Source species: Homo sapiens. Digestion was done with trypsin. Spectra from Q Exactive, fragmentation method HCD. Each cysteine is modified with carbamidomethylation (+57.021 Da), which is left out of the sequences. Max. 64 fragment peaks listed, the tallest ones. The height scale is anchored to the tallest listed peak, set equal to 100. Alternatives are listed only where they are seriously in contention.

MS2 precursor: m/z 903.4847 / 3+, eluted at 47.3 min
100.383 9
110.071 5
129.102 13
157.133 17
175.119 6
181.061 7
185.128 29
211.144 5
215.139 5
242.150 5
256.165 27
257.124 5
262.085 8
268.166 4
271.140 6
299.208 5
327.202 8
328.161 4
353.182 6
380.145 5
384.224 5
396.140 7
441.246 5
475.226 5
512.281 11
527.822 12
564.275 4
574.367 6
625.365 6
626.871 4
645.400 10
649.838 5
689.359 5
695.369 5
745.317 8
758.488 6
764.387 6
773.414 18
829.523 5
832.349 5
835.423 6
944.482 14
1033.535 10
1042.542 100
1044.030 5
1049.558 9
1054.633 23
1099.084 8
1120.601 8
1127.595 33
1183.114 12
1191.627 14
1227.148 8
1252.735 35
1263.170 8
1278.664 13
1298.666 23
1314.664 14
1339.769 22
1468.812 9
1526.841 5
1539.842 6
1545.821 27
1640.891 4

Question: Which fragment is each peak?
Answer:
- 574.367: y5
- 645.400: y6
- 758.488: y7
- 829.523: y8
- 1054.633: y10
- 527.822: y10++
- 1252.735: y12
- 626.871: y12++
- 1339.769: y13
- 1468.812: y14
- 1539.842: y15
- 1640.891: y16
- 944.482: y18++
- 1042.542: y20++
- 1099.084: y21++
- 1127.595: y22++
- 1191.627: y23++
- 1227.148: y24++
- 185.128: b2
- 256.165: b3
- 327.202: b4
- 512.281: b6
- 625.365: b7
- 129.102: y1-H2O
- 1033.535: y20-H2O++
- 1183.114: y23-NH3++
- 157.133: a2
- 299.208: a4
- 211.144: LP internal
- 257.124: AQG internal
- 262.085: CT internal
- 268.166: GLP internal
- 271.140: AAQ internal
- 328.161: AAQG internal
- 384.224: LAAQ internal

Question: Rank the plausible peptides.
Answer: ALAAQGLPVSCTAESPTPQALATGIRK
Conf.: very high
Next best: none

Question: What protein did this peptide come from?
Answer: Uroporphyrinogen-III synthase (Mgu, P10746), residues 231 to 257.